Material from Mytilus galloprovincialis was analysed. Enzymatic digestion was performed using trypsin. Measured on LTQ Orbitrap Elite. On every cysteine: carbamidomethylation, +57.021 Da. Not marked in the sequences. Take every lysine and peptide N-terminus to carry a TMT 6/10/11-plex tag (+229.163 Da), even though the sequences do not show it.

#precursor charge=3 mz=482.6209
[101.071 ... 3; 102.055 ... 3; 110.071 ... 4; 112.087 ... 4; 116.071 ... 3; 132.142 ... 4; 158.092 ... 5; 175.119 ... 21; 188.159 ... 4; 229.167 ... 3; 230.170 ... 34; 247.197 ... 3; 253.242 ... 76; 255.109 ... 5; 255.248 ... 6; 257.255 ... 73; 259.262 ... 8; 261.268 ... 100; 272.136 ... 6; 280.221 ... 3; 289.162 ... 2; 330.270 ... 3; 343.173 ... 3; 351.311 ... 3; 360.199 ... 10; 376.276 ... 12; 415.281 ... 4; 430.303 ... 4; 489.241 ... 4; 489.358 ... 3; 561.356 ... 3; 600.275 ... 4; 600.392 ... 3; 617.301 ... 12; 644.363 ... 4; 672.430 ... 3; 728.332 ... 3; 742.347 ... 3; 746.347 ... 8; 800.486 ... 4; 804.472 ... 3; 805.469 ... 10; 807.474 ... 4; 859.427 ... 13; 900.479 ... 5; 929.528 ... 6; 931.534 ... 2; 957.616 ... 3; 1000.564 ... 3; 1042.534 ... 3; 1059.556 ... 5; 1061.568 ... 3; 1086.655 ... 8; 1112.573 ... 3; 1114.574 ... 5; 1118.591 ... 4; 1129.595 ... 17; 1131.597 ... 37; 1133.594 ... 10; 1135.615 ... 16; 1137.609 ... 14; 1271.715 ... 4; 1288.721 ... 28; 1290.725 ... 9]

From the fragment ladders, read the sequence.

At charge 3+, a precursor m/z of 482.6209 gives a neutral mass of 1444.841 Da.

The y ions, taken from the C-terminus, build up from water plus a proton (19.018):
y1 175.119: +156.101 = R
y2 289.162: +114.043 = N
y3 360.199: +71.037 = A
y4 489.241: +129.042 = E
y5 617.301: +128.060 = Q
y6 746.347: +129.046 = E
y7 859.427: +113.080 = L/I
What is left from the last y ion to MH+: 586.42 = K(+229.16) with the terminal +229.16

With a proton (1.007) as the starting point, the b ladder from the N-terminus reads:
b 957.616: +956.609 = a gap of unknown composition
b 1086.655: +129.039 = E
Gap between the last b ion and the whole peptide (MH+, less water): 341.18 = a gap of unknown composition

The spectrum is assigned to KLEQEANR, calculated mass 1444.840 Da. The masses do not tell L from I, so that choice is not read from the ladders.

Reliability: 99%
Matched peaks: 230.17 tag ion, 175.12 y1+, 859.43 y7+, 617.30 y5+, 360.20 y3+, 746.35 y6+, 1086.66 b5+, 272.14 y2-NH3+, 158.09 y1-NH3+, 112.09 imm R-NH3, 489.24 y4+, 415.28 b3++, 600.28 y5-NH3+, 343.17 y3-NH3+, 102.06 imm E, 101.07 imm Q, 728.33 y6-H2O+, 957.62 b4+, 289.16 y2+